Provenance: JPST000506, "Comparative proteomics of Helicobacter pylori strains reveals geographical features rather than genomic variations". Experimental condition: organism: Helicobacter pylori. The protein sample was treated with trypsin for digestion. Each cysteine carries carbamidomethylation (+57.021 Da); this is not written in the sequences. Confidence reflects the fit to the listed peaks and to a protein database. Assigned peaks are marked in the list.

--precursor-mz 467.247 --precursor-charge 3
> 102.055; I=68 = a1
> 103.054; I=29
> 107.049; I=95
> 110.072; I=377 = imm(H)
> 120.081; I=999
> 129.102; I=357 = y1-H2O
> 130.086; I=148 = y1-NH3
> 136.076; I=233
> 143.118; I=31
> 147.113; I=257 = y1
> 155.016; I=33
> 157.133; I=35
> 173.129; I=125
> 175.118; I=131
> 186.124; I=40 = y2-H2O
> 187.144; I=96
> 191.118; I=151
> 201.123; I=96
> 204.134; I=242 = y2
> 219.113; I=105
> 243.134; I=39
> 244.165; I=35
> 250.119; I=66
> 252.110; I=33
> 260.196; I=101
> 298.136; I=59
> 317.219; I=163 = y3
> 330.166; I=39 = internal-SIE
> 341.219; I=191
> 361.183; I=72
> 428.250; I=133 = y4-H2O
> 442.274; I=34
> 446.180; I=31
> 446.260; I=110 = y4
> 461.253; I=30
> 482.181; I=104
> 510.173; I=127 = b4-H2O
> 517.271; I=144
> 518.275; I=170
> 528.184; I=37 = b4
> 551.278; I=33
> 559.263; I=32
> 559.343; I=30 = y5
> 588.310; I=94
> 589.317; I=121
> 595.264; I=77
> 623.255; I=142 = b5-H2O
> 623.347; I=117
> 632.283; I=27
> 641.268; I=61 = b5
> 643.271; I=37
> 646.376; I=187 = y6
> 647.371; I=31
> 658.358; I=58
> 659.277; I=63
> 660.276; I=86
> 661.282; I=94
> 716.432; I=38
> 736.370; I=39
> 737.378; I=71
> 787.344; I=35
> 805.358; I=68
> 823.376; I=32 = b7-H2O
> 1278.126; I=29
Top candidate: EM(ox)NHILSIEIGK
Assignment confidence: confident
Formula: C60H102N16O20S
Calculated mass: 1398.7177 Da
Intensity explained: 37%
Bond coverage: 8 of 11
Source protein: Acetyl-coenzyme A synthetase (acsA, O25686)
Protein's organism: Helicobacter pylori
Precursor neutral mass: 1398.719 Da